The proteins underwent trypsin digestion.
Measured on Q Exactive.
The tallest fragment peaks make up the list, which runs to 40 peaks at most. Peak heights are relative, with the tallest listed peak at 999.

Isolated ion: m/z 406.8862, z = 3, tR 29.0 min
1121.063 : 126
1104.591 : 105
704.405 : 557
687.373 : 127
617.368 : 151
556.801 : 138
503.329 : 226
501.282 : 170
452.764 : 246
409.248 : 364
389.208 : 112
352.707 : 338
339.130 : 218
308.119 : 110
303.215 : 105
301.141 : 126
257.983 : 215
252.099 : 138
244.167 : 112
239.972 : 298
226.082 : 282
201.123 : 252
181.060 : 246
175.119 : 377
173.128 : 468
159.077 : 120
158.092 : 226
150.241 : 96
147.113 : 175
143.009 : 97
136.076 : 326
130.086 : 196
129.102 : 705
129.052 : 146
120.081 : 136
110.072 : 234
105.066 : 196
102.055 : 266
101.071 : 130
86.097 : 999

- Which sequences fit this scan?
  1. ENASLSNTVKR, secure, 99%

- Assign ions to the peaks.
  175.12 = y1 | 303.22 = y2 | 503.33 = y4 | 617.37 = y5 | 704.41 = y6 | 352.71 = y6²⁺ | 409.25 = y7²⁺ | 452.76 = y8²⁺ | 158.09 = y1-NH3 | 687.37 = y6-NH3 | 226.08 = b2-H2O | 102.06 = a1 | 159.08 = internal-AS | 173.13 = internal-SL-CO | 201.12 = internal-SL | 86.10 = Imm-L/I

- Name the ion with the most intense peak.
  The ion at m/z 86.097 is Imm-L/I, corresponding to the immonium ion of leucine or isoleucine.

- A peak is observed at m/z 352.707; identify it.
  For m/z 352.707, the assignment is y6²⁺: the last 6 residues (SNTVKR), charge 2+.